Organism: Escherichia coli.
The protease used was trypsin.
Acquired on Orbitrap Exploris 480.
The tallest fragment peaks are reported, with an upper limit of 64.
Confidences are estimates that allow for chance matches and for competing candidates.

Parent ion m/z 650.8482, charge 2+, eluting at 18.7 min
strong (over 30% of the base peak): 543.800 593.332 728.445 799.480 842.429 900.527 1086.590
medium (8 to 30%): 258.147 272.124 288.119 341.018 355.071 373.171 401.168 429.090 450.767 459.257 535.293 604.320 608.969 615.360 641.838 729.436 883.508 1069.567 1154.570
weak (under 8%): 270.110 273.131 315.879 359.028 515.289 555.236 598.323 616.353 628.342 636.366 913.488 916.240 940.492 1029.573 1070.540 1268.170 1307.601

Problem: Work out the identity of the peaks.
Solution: [(258.147, "y_2-NH3"), (270.110, "int. GET-H2O"), (272.124, "b_3"), (288.119, "int. GET"), (373.171, "a_4"), (401.168, "b_4"), (450.767, "y_8^2"), (459.257, "y_4"), (515.289, "y_9^2"), (535.293, "y_10-NH3^2"), (543.800, "y_10^2"), (555.236, "b_6-H2O"), (593.332, "y_11^2"), (615.360, "y_5"), (641.838, "p-H2O^2"), (728.445, "y_6"), (799.480, "y_7"), (842.429, "b_8"), (883.508, "y_8-NH3"), (900.527, "y_8"), (1029.573, "y_9"), (1069.567, "y_10-NH3"), (1086.590, "y_10"), (1154.570, "b_11")]

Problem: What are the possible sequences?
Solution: DVGETALRPSQK
Confidence: high

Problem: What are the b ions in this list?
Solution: b3, b4, b8 and b11.

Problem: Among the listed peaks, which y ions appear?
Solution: y4, y5, y6, y7, y8, y9, y10 and y11.

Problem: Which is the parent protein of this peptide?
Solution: Mechanosensitive channel MscK (mscK, P77338), residues 190 to 201.

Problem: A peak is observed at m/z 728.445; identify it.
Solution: m/z 728.445 represents y_6, namely the last 6 residues (LRPSQK), charge 1+.